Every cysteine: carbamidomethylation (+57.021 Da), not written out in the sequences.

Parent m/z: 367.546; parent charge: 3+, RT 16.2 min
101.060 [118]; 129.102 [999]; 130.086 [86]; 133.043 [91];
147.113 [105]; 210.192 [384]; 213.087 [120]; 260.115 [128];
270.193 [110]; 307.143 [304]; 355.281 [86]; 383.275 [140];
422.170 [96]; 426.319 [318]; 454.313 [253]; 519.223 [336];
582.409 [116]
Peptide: RILAKPDCK
How sure: firm
Monoisotopic mass: 1099.6172 Da
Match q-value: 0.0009
Interpreted peaks:
129.102: y1-H2O
130.086: y1-NH3
133.043: immonium C(cam)
147.113: y1
213.087: internal-PD
260.115: y4^2
270.193: b2
307.143: y2
355.281: a3
383.275: b3
422.170: y3
426.319: a4
454.313: b4
519.223: y4
582.409: b5

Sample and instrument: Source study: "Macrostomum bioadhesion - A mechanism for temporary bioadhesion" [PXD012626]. Organism of origin: Macrostomum lignano. The digest was prepared with trypsin. Precursors were fragmented using HCD; instrument: Q Exactive.